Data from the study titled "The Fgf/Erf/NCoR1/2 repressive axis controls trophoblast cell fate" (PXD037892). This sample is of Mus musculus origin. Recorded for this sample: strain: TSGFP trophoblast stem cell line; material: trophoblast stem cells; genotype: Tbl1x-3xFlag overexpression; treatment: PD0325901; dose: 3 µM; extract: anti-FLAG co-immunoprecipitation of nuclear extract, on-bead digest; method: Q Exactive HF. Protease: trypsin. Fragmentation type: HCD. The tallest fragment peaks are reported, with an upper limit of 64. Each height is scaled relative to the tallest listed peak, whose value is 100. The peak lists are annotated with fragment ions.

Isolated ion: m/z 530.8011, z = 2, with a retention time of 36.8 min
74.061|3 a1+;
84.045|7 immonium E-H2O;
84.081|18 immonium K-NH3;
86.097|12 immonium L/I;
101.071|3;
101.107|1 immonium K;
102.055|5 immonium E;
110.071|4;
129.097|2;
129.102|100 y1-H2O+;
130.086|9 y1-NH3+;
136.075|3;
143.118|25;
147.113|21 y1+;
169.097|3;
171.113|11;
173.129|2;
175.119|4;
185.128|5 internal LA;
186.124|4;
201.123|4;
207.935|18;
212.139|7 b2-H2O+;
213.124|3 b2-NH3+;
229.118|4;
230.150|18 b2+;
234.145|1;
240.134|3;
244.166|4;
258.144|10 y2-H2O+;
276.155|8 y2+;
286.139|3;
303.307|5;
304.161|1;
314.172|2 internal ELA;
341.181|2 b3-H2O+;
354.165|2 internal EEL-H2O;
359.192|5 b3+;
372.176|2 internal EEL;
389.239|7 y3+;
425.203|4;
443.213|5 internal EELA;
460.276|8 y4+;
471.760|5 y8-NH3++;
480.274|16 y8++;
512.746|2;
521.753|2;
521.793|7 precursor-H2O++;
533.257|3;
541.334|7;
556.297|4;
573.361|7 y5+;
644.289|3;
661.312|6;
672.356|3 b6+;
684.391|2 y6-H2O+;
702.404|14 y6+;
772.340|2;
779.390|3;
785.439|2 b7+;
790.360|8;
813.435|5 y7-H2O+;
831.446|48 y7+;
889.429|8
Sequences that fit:
  TKEELALEK - 90%
Modified residues: none
Share of listed intensity explained: 70%
Cleavages seen: 8 of 8
Taxon: Mus musculus
Measured neutral mass: 1059.588 Da
Order not shown by the fragments: none